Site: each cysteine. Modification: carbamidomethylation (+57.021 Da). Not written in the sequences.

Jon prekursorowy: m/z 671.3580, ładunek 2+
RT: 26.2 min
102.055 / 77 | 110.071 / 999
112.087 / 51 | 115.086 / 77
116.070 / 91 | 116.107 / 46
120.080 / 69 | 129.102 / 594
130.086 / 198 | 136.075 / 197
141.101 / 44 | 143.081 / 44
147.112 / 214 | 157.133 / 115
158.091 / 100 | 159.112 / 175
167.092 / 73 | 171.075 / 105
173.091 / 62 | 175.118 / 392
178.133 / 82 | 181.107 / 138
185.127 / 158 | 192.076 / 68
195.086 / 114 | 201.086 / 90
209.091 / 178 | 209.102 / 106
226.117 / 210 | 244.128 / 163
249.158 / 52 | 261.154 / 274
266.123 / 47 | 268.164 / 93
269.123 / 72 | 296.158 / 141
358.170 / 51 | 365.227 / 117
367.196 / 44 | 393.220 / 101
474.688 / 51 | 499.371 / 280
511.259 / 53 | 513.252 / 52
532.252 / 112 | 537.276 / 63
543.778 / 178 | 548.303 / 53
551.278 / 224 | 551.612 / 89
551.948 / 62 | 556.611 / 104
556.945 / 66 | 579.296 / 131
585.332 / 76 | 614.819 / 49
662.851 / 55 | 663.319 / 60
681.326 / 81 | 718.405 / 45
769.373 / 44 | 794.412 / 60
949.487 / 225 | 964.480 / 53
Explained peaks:
- y(1) +K, 147.112
- y(2) +N, 261.154
- y(5) +TSV, 548.303
- y(7) +GI, 718.405
- y(10) +GSS, 949.487
- y(11)++ +H, 543.778
- y(12)++ +A, 579.296
- y(13)++ +A, 614.819
- b(2) +IA, 185.127
- b(4) +AH, 393.220
- b(6) +GS, 537.276
- b(8) +SG, 681.326
- b(9) +I, 794.412
- y(1)-H2O, 129.102
- y(1)-NH3, 130.086
- y(2)-NH3, 244.128
- b(8)-H2O, 663.319
- b(11)-H2O, 964.480
- a(2), 157.133
- a(4), 365.227
- AHG internal, 266.123
- imm H, 110.071
Candidate sequences:
- IAAHGSSGITSVNK (99%)
Chemical formula: C56H96N18O20
Bonds covered: 10 of 13
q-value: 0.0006
Protein match: Sigma non-opioid intracellular receptor 1 (Bm6239, A0A0I9R306)
Position in protein: 75-88
Organism: Brugia malayi
Neutral mass: 1340.701 Da
Termini: one end was not made by the enzyme
Residues the ladder does not order: G5-S6, T10-V12

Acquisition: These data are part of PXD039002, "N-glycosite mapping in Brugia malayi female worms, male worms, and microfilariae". The sample derives from Brugia malayi. Conditions of this sample: material: microfilariae; time: microfilariae; treatment: PNGase F deglycosylation in 18O water; extract: total tryptic peptides (no enrichment). Digestion enzyme: trypsin. The instrument was Q Exactive, and the fragmentation method was HCD.